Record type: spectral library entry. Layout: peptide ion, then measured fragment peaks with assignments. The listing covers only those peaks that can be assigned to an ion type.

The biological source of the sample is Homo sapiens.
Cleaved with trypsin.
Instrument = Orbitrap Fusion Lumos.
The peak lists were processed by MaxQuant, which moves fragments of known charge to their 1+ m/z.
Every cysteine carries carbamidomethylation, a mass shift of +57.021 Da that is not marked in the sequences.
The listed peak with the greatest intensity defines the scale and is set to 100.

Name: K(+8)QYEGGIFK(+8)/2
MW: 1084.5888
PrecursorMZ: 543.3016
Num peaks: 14
120.081 7 imm(F)
136.076 2 imm(Y)
137.116 14 y1-H2O
155.127 7 y1
265.175 2 b2
302.196 7 y2
472.297 2 y4
534.290 11 p-H2O^2
784.406 4 b7
821.432 31 y7
931.480 4 b8
932.469 5 y8-NH3
949.491 19 y8
1085.597 100 p
Reliability: 99%

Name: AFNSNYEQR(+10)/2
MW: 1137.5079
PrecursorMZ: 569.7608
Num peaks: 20
120.081 37 imm(F)
136.076 6 imm(Y)
185.127 8 y1
191.118 45 a2
202.082 4 internal-NS
219.113 15 b2
262.119 3 internal-FN
313.186 9 y2
333.155 5 b3
442.229 11 y3
451.703 4 y7-H2O^2
452.198 4 y7-NH3^2
560.754 4 p-H2O^2
605.292 15 y4
719.336 28 y5
788.360 2 y6-H2O
806.368 54 y6
902.399 4 y7-H2O
903.384 23 y7-NH3
920.410 100 y7
Reliability: 99%

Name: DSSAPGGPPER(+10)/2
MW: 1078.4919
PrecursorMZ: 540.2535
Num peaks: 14
175.071 2 a2
185.128 4 y1
203.067 2 b2
272.088 12 b3-H2O
290.098 1 b3
343.125 8 b4-H2O
395.709 3 y8^2
430.220 2 y9-H2O^2
490.266 5 y4-H2O
508.274 4 y4
622.318 8 y6
719.372 100 y7
790.411 3 y8
877.450 1 y9
Reliability: 99%